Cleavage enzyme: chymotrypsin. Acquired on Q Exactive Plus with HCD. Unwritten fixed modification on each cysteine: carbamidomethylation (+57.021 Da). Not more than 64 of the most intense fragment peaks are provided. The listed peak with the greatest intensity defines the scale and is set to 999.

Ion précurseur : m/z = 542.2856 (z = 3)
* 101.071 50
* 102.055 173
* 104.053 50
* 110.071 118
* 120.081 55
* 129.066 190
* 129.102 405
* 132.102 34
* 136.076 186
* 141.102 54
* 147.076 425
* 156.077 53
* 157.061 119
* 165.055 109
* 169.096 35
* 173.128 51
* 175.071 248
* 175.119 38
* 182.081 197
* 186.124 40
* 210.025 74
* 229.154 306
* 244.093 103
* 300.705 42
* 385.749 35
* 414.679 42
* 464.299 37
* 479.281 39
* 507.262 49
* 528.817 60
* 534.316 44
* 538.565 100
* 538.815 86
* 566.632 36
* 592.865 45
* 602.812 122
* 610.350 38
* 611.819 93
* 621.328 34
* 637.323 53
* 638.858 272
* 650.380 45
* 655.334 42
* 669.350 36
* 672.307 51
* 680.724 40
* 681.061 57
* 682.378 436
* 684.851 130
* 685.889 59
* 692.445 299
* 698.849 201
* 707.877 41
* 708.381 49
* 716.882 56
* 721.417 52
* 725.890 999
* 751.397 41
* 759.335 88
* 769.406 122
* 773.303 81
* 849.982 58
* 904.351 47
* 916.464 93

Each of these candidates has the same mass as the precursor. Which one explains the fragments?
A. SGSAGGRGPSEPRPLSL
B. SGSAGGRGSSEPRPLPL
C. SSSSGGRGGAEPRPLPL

C, which is SSSSGGRGGAEPRPLPL. b and y ions matched: 2 for A, 5 for B and 10 for C.

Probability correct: 99%
Peak assignments:
| m/z | ion |
|---|---|
| 725.890 | y15^2+ |
| 682.378 | y14^2+ |
| 147.076 | a2 |
| 229.154 | y2 |
| 692.445 | y6 |
| 638.858 | y13^2+ |
| 175.071 | b2 |
| 698.849 | b15^2+ |
| 129.066 | internal-GA |
| 102.055 | immonium E |
| 769.406 | y16^2+ |
| 157.061 | b2-H2O |
| 244.093 | b3-H2O |
| 716.882 | y15-H2O^2+ |
| 101.071 | internal-GA-CO |
| 610.350 | y12^2+ |
| 464.299 | internal-PRPL |
| 132.102 | y1 |